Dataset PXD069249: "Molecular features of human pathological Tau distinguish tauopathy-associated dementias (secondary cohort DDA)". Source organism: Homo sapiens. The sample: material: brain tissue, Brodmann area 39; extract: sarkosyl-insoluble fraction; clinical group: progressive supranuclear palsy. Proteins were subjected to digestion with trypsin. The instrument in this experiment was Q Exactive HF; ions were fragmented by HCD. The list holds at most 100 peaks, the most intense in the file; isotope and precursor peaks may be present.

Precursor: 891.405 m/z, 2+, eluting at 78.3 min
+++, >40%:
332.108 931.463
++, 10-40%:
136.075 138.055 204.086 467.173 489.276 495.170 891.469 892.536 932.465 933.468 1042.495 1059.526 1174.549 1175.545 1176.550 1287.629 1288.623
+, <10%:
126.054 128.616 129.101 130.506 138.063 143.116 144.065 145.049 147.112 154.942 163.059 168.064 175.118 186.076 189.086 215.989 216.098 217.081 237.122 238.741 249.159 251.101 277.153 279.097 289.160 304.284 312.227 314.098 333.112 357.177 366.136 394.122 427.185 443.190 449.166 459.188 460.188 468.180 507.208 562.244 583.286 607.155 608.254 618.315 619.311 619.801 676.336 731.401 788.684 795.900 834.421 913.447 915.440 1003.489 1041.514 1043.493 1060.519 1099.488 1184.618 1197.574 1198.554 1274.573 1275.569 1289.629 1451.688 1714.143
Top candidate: TDDYLDQPCLETVNR
Posterior probability: 0.99
Calculated mass: 1780.7938 Da | Matched intensity: 71% | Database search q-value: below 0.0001 | Species: Homo sapiens
Interpreted peaks:
y1 175.118
y2 289.160
y4 489.276
y5 618.315
y6 731.401
y8 931.463
y9 1059.526
y10 1174.549
y11 1287.629
b2 217.081
b3 332.108
b4 495.170
b5 608.254
y8-H2O 913.447
y9-H2O 1041.514
y9-NH3 1042.495
b3-H2O 314.098
a2 189.086
a4 467.173
int YL-CO 249.159
int DY-CO 251.101
int YL 277.153
int DY 279.097
int LDQ 357.177
int DDY 394.122
int PCLE 443.190
int DDYL 507.208
immonium Y 136.075
b3 M+1 333.112
a4 M+1 468.180
y8 M+1 932.465
y8 M+2 933.468
y9-NH3 M+1 1043.493
y10 M+1 1175.545
y10 M+2 1176.550
y11 M+1 1288.623
y11 M+2 1289.629